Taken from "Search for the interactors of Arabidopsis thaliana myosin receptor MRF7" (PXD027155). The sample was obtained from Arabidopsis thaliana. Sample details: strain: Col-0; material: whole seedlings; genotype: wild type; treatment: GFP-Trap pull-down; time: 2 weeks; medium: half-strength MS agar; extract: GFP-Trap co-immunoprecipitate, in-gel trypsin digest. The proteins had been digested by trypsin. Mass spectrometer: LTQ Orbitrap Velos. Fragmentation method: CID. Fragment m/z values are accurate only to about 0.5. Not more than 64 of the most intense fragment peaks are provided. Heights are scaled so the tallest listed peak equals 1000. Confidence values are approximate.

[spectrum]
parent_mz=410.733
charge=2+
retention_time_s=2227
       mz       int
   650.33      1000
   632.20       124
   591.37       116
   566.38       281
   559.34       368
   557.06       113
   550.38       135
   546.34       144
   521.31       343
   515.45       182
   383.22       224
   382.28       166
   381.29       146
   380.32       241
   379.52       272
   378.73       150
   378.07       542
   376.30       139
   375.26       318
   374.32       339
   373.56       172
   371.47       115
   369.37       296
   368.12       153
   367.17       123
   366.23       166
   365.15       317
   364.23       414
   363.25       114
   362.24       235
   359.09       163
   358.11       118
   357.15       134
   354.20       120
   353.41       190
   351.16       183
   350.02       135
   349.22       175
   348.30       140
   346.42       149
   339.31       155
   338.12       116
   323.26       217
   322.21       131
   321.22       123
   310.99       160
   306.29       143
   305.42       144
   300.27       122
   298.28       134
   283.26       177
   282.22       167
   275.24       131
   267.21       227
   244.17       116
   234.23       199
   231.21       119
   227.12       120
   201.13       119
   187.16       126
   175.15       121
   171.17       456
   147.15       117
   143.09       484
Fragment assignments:
y1	147.15
y2	275.24
y3	374.32
y4	521.31
y5	650.33
b2	171.17
b3	300.27
b5	546.34
b3-H2O	282.22
a2	143.09
Candidates, best first:
1. GIEFVQK, low
2. GLEFVQK, low
The sequence fits with Ile and with Leu.
Measured neutral mass: 819.451 Da